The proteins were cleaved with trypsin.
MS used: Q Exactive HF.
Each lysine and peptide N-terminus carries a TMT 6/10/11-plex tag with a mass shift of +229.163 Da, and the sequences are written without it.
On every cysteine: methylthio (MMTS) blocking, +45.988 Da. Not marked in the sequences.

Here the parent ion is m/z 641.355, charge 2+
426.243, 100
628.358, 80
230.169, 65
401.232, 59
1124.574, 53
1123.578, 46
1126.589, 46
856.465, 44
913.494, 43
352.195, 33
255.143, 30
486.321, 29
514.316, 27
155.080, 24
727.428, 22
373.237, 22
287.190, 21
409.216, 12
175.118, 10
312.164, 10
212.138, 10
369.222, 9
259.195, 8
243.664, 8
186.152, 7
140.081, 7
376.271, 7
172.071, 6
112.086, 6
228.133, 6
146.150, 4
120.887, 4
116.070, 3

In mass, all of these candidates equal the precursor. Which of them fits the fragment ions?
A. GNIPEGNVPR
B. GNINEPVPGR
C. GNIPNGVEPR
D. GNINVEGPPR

GNINVEGPPR, choice D. b and y ions matched to peaks: 4 for A, 5 for B, 4 for C and 10 for D.

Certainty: 0.99
Labelled peaks:
426.243 y(4)
628.358 b(4)
230.169 whole tag
401.232 b(2)
856.465 b(6)
913.494 b(7)
352.195 y(3)-17
255.143 y(2)-17
486.321 a(3)
514.316 b(3)
155.080 GP internal
727.428 b(5)
373.237 a(2)
287.190 b(1)
409.216 y(4)-17
175.118 y(1)
369.222 y(3)
259.195 a(1)
112.086 imm R-17
228.133 NI internal